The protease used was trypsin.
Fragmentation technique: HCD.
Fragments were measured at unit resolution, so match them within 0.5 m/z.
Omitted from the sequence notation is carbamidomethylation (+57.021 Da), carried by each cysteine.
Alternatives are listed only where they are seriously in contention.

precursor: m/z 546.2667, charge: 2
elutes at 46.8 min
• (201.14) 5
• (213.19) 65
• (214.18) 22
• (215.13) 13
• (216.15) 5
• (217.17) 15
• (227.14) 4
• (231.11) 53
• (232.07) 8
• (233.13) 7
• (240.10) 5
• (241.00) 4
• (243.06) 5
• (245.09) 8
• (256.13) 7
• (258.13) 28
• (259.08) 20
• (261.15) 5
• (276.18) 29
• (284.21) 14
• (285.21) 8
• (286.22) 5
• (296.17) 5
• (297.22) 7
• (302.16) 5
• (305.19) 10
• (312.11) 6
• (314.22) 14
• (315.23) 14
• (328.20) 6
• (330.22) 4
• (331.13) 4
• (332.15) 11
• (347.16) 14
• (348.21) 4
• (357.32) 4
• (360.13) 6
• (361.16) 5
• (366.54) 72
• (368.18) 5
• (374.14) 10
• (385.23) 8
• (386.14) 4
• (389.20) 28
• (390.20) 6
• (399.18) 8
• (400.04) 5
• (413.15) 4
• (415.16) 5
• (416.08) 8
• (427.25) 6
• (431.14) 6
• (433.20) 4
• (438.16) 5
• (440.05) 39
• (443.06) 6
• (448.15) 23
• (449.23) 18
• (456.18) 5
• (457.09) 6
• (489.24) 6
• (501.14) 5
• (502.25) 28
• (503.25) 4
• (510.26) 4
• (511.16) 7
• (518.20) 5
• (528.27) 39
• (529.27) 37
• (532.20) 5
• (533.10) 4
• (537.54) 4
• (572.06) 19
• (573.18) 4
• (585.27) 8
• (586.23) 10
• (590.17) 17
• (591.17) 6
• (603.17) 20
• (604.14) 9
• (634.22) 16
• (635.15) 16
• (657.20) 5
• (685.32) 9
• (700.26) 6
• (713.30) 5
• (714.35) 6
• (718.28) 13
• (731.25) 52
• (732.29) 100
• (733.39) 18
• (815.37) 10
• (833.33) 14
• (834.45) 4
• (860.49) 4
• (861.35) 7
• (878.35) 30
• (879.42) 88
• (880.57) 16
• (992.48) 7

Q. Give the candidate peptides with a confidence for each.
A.
  (pyro)-QFDDTLLEK (0.99)

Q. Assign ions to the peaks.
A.
231.11 → a2
258.13 → y2-H2O
276.18 → y2
374.14 → b3
389.20 → y3
390.20 → y3 iso1
489.24 → b4
502.25 → y4
503.25 → y4 iso1
585.27 → y5-H2O
590.17 → b5
591.17 → b5 iso1
685.32 → b6-H2O
700.26 → y6-H2O
718.28 → y6
815.37 → y7-H2O
833.33 → y7
834.45 → y7 iso1

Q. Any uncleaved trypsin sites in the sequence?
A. No.